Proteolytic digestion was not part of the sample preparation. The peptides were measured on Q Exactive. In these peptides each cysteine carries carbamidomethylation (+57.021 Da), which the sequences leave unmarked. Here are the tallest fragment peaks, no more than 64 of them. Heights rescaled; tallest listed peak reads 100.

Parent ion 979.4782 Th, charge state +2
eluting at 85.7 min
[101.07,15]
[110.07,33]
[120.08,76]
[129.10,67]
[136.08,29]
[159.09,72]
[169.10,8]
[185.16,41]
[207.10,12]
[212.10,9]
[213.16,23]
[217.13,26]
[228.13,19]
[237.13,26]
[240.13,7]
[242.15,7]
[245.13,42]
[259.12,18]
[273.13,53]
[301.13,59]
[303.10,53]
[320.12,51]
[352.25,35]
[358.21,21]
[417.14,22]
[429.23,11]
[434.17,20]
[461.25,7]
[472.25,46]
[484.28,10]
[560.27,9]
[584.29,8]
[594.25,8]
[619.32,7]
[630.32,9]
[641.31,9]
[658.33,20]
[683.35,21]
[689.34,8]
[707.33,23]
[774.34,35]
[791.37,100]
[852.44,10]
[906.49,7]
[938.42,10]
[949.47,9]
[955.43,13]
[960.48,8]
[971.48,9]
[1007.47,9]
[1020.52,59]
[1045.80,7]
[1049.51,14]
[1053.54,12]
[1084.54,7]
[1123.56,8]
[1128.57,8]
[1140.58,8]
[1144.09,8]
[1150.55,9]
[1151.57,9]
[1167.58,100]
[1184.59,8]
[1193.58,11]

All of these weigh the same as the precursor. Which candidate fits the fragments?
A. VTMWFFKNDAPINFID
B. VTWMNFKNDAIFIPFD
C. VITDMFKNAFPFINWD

Choose C, VITDMFKNAFPFINWD.

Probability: 99%
Annotated peaks: y6 at 791.37, b10 at 1167.58, imm(F) at 120.08, imm(W) at 159.09, NW internal at 301.13, b9 at 1020.52, NW-CO internal at 273.13, y2 at 320.12, PFIN internal at 472.25, FP internal at 245.13, a2 at 185.16, y6-NH3 at 774.34, FP-CO internal at 217.13, b6 at 707.33, b2 at 213.16, y3-NH3 at 417.14, PFI internal at 358.21, PFINW internal at 658.33, y3 at 434.17, IN internal at 228.13, b4 at 429.23, y7 at 938.42, b5 at 560.27, b8 at 949.47, b10-NH3 at 1150.55, b10²⁺ at 584.29, b6-H2O at 689.34, FKNA internal at 461.25